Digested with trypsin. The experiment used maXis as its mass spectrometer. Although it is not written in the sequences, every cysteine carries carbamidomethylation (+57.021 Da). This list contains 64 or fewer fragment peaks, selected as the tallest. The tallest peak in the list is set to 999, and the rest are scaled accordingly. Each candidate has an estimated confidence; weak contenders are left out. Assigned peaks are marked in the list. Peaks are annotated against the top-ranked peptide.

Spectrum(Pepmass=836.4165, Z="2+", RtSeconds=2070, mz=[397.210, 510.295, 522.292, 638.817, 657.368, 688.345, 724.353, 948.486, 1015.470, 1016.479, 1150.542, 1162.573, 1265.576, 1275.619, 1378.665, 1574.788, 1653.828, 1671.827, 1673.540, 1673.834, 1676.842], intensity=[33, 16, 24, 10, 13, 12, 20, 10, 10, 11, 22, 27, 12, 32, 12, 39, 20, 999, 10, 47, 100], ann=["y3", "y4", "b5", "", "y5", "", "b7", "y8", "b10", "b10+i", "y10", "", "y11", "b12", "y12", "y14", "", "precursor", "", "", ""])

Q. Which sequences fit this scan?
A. {"PPVLDSDGSFFLYSK": "99%"}

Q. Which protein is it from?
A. Immunoglobulin gamma-1 heavy chain (P0DOX5), residues 397 to 411 (other genes whose proteins hold it: 1).

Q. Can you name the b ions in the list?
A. b5, b7, b10 and b12.

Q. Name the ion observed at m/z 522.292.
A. m/z 522.292 corresponds to b5, i.e. the first 5 residues (PPVLD), charge 1+.